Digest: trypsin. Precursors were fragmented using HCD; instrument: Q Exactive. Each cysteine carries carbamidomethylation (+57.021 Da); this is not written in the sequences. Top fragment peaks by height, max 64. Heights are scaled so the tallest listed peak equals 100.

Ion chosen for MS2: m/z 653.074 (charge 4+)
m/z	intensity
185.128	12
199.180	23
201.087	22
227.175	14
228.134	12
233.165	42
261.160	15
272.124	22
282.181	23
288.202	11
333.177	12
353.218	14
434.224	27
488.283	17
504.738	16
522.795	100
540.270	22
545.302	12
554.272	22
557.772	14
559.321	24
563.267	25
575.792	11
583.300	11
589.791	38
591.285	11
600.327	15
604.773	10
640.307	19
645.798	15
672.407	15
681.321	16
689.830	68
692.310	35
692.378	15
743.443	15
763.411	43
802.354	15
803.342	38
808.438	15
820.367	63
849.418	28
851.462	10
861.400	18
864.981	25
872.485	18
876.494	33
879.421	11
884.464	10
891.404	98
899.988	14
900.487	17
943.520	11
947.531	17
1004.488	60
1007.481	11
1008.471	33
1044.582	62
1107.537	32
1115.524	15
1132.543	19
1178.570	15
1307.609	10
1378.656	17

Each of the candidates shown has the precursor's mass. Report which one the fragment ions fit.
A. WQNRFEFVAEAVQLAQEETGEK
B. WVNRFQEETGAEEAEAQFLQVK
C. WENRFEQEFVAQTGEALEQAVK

A; WQNRFEFVAEAVQLAQEETGEK. Match counts for b and y ions: 18 for A, 0 for B and 0 for C.

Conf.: 99%
Annotated peaks: 185.128 is int LA, 201.087 is int AE, 228.134 is int VQ, 272.124 is int AEA, 333.177 is y3, 434.224 is y4, 504.738 is b7++, 554.272 is b8++, 557.772 is y10-H2O++, 563.267 is y5, 589.791 is b9++, 645.798 is b10-NH3++, 681.321 is b11-NH3++, 689.830 is b11++, 692.310 is y6, 802.354 is y7-H2O, 803.342 is y7-NH3, 820.367 is y7, 861.400 is b6, 891.404 is y8, 1004.488 is y9, 1008.471 is b7, 1107.537 is b8, 1115.524 is y10-NH3, 1132.543 is y10, 1178.570 is b9, 1307.609 is b10, 1378.656 is b11